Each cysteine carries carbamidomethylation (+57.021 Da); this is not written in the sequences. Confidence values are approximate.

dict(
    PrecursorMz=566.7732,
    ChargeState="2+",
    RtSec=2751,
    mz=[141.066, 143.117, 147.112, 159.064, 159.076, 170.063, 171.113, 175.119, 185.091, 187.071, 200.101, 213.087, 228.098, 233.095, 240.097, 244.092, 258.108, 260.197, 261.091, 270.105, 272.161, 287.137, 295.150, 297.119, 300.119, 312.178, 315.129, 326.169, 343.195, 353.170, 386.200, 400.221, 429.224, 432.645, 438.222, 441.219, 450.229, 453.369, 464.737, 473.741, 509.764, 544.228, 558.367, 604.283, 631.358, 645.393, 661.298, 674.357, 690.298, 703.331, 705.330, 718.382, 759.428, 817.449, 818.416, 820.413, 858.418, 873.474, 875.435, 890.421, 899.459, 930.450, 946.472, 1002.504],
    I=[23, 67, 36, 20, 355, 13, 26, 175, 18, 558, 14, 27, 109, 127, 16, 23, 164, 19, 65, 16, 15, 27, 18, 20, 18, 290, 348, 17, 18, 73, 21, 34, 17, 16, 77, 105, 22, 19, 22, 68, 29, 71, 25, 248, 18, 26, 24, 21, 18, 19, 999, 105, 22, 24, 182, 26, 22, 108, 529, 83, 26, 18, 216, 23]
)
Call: DAAGITYEHR
Assignment confidence: very strong, 99%
Modified residues: none | Precursor mass error: +0.8 ppm | Share of listed intensity explained: 77% | Bonds covered: 8 of 9 | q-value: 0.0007 | Cleavage: one end was not made by the enzyme | Residues the ladder does not order: D1-A2
Marked peaks:
- 143.12: internal-GI-CO
- 159.08: a(2)
- 171.11: internal-GI
- 175.12: y(1)
- 187.07: b(2)
- 200.10: internal-AAG
- 240.10: b(3)-H2O
- 258.11: b(3)
- 272.16: internal-GIT
- 287.14: a(4)
- 295.15: y(2)-NH3
- 297.12: b(4)-H2O
- 312.18: y(2)
- 315.13: b(4)
- 343.20: internal-AGIT
- 353.17: y(5)^2
- 438.22: y(7)^2
- 441.22: y(3)
- 464.74: y(8)-H2O^2
- 473.74: y(8)^2
- 604.28: y(4)
- 705.33: y(5)
- 818.42: y(6)
- 875.44: y(7)
- 946.47: y(8)

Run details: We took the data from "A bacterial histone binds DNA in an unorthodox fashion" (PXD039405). Recorded for this sample: organism: Bdellovibrio bacteriovorus; material: cells; extract: whole cell extract; method: Q Exactive, HCD, 120 min gradient. Peptides were generated by digestion with trypsin. Precursors were fragmented using HCD.